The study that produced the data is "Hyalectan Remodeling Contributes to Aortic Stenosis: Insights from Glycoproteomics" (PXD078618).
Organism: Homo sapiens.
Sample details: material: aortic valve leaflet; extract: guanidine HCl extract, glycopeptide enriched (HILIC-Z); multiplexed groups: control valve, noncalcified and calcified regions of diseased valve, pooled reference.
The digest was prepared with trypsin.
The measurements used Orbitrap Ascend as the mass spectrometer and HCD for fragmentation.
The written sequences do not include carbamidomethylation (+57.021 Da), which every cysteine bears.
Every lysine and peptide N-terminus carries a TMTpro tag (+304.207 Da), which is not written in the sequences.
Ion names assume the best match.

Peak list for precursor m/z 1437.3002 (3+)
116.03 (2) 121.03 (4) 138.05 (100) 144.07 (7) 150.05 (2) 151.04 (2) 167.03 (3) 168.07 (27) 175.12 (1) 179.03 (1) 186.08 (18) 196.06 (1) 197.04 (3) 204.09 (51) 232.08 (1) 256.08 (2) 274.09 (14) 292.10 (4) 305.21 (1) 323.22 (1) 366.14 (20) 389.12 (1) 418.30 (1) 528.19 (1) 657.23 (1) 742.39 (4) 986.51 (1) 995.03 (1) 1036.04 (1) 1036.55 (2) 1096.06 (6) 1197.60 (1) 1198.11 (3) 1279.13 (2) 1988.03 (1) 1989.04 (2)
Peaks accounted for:
mz,ion
175.12,y1
742.39,y5
418.30,b1
138.05,HexNAc fragment oxonium
144.07,HexNAc fragment oxonium
168.07,HexNAc-2H2O oxonium
186.08,HexNAc-H2O oxonium
204.09,HexNAc oxonium
274.09,NeuAc-H2O oxonium
292.10,NeuAc oxonium
366.14,HexHexNAc oxonium
528.19,Hex2HexNAc oxonium
657.23,HexHexNAcNeuAc oxonium
1096.06,Y1^2
1197.60,Y2^2
1988.03,Y0
305.21,whole tag
1198.11,Y2^2 iso1
1989.04,Y0 iso1
Peptide call: LAN[Glycan:HexNAc6Hex5NeuAc1]LTQGEDQYYLR selected as M+2 (prob. 90%)
Chemical formula: C171[13C]7H284N28[15N]2O91
Calculated mass: 4306.8693 Da
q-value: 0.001
Species: Homo sapiens
Order not fixed by the main ion series: A2-D9, Q10-L13